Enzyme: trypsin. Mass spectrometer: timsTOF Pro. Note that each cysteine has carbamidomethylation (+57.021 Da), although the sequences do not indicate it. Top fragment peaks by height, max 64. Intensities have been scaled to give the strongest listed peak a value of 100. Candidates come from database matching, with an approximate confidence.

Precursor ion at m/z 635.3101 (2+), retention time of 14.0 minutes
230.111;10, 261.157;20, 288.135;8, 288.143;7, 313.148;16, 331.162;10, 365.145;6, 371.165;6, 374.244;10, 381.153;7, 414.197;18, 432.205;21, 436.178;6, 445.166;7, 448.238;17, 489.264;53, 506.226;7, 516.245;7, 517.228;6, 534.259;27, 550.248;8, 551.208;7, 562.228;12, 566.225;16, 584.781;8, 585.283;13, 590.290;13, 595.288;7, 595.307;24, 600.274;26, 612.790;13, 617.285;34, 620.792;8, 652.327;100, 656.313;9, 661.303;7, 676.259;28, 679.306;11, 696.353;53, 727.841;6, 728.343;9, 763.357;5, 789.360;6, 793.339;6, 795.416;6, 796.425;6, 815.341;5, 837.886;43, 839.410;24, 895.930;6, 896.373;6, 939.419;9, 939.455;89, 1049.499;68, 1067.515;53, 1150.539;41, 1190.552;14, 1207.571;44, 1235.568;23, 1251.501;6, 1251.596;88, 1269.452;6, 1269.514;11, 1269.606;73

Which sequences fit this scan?
TTQTWYDINK
Assignment confidence: 0.99

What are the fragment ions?
230.111 is internal TQ | 261.157 is y2 | 288.135 is internal TW | 313.148 is b3-18 | 331.162 is b3 | 374.244 is y3 | 414.197 is b4-18 | 432.205 is b4 | 489.264 is y4 | 506.226 is internal YDIN | 534.259 is y8^2+ | 566.225 is internal TWYD | 584.781 is y9^2+ | 600.274 is b5-18 | 652.327 is y5 | 896.373 is b7 | 939.455 is y7 | 1049.499 is y8-18 | 1067.515 is y8 | 1150.539 is y9-18 | 1269.606 is prec

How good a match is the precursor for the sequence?
That is an error of +1.5 ppm, since the calculated m/z is 635.3091.